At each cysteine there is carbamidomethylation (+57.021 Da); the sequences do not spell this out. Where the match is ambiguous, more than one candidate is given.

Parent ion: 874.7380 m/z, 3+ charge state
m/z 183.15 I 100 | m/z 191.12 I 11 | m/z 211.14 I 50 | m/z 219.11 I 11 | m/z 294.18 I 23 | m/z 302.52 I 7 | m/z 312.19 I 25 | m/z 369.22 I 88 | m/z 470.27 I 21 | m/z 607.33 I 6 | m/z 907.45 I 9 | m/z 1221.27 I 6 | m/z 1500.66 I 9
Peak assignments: 183.15 [int. PL-28] | 191.12 [a2] | 211.14 [int. PL] | 219.11 [b2] | 294.18 [int. PLT-18] | 312.19 [int. PLT] | 369.22 [y3] | 470.27 [y4] | 607.33 [y5] | 907.45 [y7]
Possible identities:
  FAPLTSYAGDVDCNGFWNHTPPR | good, 90%
Modifications: only the fixed ones | Calculated monoisotopic mass: 2621.1758 Da | Mass error: +6.3 ppm | Matched intensity: 94% | Stretches of unproven order: F1-A2, P3-F16, W17-N18, P21-R23

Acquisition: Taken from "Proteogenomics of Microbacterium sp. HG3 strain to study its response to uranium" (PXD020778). Source species: Microbacterium sp. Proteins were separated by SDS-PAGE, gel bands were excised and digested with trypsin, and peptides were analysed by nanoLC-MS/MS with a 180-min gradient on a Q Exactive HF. Sample conditions: strain: HG3. Digestion of the proteins employed trypsin. Instrument used: Q Exactive HF.